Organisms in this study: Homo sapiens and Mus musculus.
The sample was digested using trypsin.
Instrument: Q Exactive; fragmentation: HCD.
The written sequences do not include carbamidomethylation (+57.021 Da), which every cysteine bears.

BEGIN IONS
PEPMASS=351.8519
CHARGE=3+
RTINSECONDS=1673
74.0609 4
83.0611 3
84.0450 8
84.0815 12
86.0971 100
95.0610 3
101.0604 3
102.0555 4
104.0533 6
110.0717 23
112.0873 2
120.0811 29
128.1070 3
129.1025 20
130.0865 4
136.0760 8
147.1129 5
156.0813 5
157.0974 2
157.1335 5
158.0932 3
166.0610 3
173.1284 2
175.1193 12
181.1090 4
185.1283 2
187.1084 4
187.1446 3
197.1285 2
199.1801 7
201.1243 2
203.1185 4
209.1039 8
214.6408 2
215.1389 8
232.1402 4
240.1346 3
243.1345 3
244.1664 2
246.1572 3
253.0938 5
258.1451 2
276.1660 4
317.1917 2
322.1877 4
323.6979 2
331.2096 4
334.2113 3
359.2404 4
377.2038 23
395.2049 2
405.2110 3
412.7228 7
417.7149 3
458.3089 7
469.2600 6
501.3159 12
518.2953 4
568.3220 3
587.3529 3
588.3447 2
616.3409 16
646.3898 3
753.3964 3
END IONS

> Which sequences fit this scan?
FMEKLETR
Assignment confidence: 98%

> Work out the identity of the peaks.
175.1193 = y1 +R | 276.1660 = y2 +T | 405.2110 = y3 +E | 518.2953 = y4 +L | 646.3898 = y5 +K | 323.6979 = y5²⁺ | 158.0932 = y1-NH3 | 74.0609 = imm(T) | 84.0450 = imm(E-H2O) | 84.0815 = imm(K-NH3) | 86.0971 = imm(L/I) | 102.0555 = imm(E) | 104.0533 = imm(M) | 112.0873 = imm(R-NH3) | 120.0811 = imm(F)